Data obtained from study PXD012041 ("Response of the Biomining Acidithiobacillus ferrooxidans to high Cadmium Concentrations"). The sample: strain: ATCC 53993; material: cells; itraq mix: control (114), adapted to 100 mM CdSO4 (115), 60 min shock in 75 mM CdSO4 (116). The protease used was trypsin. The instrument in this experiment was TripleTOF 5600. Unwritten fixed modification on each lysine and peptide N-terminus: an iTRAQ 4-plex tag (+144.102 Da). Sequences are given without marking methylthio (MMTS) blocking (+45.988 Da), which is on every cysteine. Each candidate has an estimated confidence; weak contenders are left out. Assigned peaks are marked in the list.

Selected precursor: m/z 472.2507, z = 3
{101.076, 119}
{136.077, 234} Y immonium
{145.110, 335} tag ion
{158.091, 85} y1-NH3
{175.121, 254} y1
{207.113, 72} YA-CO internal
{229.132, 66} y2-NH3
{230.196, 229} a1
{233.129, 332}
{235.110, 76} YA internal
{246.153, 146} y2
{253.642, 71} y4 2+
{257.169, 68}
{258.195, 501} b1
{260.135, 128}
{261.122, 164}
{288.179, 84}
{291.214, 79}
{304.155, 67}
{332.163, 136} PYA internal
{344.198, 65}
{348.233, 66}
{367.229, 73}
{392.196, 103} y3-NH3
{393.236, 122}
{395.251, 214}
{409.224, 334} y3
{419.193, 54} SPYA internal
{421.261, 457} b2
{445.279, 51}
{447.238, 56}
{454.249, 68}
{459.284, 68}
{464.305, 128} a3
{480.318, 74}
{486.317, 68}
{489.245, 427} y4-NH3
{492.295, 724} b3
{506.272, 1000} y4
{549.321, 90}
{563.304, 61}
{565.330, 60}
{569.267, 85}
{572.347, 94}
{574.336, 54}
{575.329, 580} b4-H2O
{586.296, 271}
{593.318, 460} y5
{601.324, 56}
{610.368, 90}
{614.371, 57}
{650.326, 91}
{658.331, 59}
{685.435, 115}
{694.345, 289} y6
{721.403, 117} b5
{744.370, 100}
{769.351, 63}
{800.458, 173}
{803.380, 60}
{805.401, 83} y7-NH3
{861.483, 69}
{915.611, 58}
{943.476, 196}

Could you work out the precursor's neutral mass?
1413.730 Da, the result of (m/z minus 1.00728) times 3.

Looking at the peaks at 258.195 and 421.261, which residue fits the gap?
The distance between the peaks is 163.066, which fits the residue mass of tyrosine (Y), 163.063.

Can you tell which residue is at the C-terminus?
Arginine, i.e. R.

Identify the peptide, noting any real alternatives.
LYATQTSPYAR (99%)

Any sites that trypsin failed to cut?
There are none.

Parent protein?
Glutathione S-transferase (DN052_07315, A0A2W1K7I6), residues 3 to 13.